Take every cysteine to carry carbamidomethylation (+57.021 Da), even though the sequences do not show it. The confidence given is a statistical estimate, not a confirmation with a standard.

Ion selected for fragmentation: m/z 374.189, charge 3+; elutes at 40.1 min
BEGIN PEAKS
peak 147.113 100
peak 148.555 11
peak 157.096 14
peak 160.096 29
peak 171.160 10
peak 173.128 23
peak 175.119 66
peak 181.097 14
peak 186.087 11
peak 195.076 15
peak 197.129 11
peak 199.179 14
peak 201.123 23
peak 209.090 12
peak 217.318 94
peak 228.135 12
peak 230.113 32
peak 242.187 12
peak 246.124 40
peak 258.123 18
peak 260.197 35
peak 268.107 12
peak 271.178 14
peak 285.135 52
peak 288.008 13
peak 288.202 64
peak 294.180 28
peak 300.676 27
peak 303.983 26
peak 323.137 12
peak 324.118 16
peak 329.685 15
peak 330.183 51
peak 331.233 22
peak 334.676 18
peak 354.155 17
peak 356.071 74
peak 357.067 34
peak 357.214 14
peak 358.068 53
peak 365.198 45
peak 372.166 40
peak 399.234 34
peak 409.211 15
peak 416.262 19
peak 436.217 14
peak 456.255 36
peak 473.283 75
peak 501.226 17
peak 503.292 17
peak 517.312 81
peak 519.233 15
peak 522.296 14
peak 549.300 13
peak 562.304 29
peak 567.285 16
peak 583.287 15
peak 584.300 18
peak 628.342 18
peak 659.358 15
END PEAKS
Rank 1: FHSFEGQLR
Reliability: firm, 99%
Mods: none
Elemental formula: C51H73N15O14
Calculated monoisotopic mass: 1119.5461 Da
Intensity explained: 26%
Source protein: OCIA domain-containing protein 2 (OCIAD2, Q3SYY7)
Position in protein: 110-118
Observed mass: 1119.545 Da
Order taken from the database: F1-H2
Fragment matches: 175.119 y1; 271.178 y2-NH3; 285.135 b2; 288.202 y2; 354.155 b3-H2O; 372.166 b3; 399.234 y3-NH3; 416.262 y3; 456.255 y4-NH3; 473.283 y4; 501.226 b4-H2O; 519.233 b4

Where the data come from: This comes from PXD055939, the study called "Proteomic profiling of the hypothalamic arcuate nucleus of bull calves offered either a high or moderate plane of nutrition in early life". The biological material was derived from Bos taurus. Sample details: material: hypothalamic arcuate nucleus. Enzymatic digestion was performed using trypsin. Measured on Q Exactive HF (HCD).